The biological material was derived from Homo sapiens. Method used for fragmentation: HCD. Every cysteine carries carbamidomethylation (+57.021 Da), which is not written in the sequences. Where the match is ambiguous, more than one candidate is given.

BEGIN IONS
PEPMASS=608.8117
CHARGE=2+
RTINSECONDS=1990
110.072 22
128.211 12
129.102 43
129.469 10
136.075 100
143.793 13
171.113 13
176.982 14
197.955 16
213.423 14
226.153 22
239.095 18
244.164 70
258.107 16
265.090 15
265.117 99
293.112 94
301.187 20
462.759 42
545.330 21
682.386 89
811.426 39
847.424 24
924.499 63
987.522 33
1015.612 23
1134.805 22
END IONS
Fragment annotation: imm. Y (136.075) | a_2 (265.117) | b_2 (293.112) | y_6 (682.386) | y_2 (244.164) | y_1-18 (129.102) | y_8^2+ (462.759) | y_7 (811.426) | imm. H (110.072) | y_2-18 (226.153) | y_5 (545.330)
Potential peptides:
1. YELEHLSTPK [secure]
Modifications: none; Theoretical neutral mass: 1215.6136 Da; Bonds covered: 5 of 9; From protein: Snurportin-1 (SNUPN, O95149); Residues: 334-343; Organism: Homo sapiens